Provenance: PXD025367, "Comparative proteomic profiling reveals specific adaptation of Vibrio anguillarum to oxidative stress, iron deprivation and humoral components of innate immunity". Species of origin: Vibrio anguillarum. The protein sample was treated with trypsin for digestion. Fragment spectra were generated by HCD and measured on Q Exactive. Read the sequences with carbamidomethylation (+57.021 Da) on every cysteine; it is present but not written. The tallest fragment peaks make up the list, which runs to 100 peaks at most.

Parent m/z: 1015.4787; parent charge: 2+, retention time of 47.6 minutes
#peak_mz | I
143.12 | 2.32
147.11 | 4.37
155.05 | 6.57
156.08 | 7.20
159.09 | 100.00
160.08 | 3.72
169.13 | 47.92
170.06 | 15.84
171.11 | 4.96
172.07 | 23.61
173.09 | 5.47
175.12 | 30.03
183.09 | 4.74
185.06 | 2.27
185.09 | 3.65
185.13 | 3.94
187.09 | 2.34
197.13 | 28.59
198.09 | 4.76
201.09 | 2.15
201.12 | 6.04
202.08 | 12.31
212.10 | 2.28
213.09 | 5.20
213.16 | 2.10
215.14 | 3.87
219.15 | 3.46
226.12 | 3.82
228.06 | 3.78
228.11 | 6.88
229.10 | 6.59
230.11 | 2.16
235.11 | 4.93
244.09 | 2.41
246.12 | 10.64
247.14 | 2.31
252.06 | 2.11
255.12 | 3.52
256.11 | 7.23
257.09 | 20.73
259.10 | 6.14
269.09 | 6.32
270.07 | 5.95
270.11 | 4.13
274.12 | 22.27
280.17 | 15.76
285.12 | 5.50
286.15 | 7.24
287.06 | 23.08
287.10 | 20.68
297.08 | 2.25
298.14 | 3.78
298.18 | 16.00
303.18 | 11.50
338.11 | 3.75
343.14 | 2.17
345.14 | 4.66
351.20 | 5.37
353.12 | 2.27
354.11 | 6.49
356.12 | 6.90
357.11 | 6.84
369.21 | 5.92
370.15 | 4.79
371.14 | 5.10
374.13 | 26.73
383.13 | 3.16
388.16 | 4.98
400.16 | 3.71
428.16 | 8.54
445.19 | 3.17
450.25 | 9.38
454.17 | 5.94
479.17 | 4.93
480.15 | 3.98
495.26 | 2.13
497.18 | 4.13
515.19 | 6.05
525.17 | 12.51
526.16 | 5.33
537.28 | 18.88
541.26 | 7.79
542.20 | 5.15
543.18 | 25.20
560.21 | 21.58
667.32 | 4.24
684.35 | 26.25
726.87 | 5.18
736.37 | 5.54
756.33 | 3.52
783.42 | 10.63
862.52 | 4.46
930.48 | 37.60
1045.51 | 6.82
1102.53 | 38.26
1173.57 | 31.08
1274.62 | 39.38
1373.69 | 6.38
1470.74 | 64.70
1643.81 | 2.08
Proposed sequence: WSNGDPVTAGDFVFSFQR [99%]
Precursor error: +4.9 ppm | Order not shown by the fragments: W1-S2
Peak identities: 159.09 imm(W) | 1470.74 y13 | 169.13 PV-28 internal | 1274.62 y11 | 1102.53 y9 | 930.48 y7 | 1173.57 y10 | 175.12 y1 | 197.13 PV internal | 374.13 SNGD internal | 684.35 y5 | 543.18 b5-17 | 172.07 NG internal | 274.12 b2 | 560.21 b5 | 287.10 NGD internal | 537.28 y4 | 298.18 PVT internal | 280.17 PVT-18 internal | 202.08 SN internal | 303.18 y2 | 246.12 a2 | 783.42 y6 | 450.25 y3 | 428.16 b4-17 | 541.26 PVTAGD internal | 286.15 y2-17 | 256.11 b2-18 | 1045.51 y8 | 1373.69 y12 | 259.10 SNG internal | 201.12 VT internal | 369.21 PVTA internal | 173.09 TA internal | 213.09 DP internal | 726.87 y13-18^2 | 542.20 b5-18 | 371.14 b3-17 | 388.16 b3 | 235.11 FS internal | 370.15 b3-18 | 345.14 TAGD internal | 667.32 y5-17 | 270.11 GDP internal | 185.09 DP-28 internal | 756.33 b7 | 219.15 FV-28 internal | 445.19 b4 | 244.09 AGD internal | 247.14 FV internal | 212.10 TAG-18 internal | 230.11 TAG internal